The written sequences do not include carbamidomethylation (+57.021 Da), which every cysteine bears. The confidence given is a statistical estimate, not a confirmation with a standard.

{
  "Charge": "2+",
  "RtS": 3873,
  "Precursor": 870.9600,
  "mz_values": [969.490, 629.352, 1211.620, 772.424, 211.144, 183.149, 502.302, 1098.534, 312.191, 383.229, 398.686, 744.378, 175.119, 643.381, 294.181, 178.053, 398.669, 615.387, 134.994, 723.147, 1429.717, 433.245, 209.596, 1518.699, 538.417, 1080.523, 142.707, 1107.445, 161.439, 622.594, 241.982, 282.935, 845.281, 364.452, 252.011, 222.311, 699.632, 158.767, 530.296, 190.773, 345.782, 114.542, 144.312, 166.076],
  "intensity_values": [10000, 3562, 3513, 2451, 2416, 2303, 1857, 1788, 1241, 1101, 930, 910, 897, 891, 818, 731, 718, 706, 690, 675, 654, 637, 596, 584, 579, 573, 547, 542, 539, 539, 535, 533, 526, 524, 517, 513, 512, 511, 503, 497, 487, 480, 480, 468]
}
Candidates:
#1 PLTAFLEPQN(+0.98)GFLHR (99%)
Mods: deamidation on N10
Formula: C81H121N21O22
Precursor error: +3.4 ppm
Intensity explained: 71%
Cleavages seen: 9 of 14
Protein: Ras-responsive element-binding protein 1 (RREB1, Q92766)
Residues: 858-872
Assigned peaks: 969.490 y8, 629.352 y5, 1211.620 y10, 772.424 b7, 211.144 b2, 183.149 a2, 502.302 a5, 1098.534 y9, 312.191 b3, 383.229 b4, 744.378 y6, 175.119 y1, 643.381 b6, 294.181 b3-H2O, 615.387 a6, 433.245 internal LTAF, 1080.523 y9-H2O, 530.296 b5

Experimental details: The sample material stems from Homo sapiens. Sample details: strain: U2OS; material: cells; method: Q Exactive HF; fraction: F5. Protease for the digest: trypsin. The data were collected using HCD fragmentation.